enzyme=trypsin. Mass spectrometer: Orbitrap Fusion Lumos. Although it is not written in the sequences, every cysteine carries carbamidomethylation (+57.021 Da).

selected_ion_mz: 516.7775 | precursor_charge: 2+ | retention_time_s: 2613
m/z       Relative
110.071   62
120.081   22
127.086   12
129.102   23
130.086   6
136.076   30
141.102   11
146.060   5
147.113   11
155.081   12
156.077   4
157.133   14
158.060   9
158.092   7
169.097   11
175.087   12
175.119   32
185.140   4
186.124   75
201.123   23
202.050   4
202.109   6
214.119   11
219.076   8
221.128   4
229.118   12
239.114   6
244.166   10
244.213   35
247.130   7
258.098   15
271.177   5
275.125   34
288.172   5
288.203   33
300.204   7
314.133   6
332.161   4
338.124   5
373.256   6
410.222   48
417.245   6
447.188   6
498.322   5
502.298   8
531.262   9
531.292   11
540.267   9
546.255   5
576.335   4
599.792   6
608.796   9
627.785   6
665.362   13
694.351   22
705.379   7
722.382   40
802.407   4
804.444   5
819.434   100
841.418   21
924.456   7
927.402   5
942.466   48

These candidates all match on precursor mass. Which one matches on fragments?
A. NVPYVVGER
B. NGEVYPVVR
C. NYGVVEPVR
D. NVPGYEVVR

Final answer: D, NVPGYEVVR. For the b and y ions, the match counts are 5 for A, 2 for B, 1 for C and 8 for D.

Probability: 99%
Peak annotations: {"819.434": "y7", "186.124": "a2", "410.222": "y7(2+)", "722.382": "y6", "175.119": "y1", "136.076": "imm Y", "201.123": "int(EV-CO)", "665.362": "y5", "155.081": "int(PG)", "127.086": "int(PG-CO)", "229.118": "int(EV)", "214.119": "b2", "502.298": "y4", "158.092": "y1-NH3", "373.256": "y3", "447.188": "int(PGYE)", "546.255": "int(PGYEV)", "802.407": "y7-NH3"}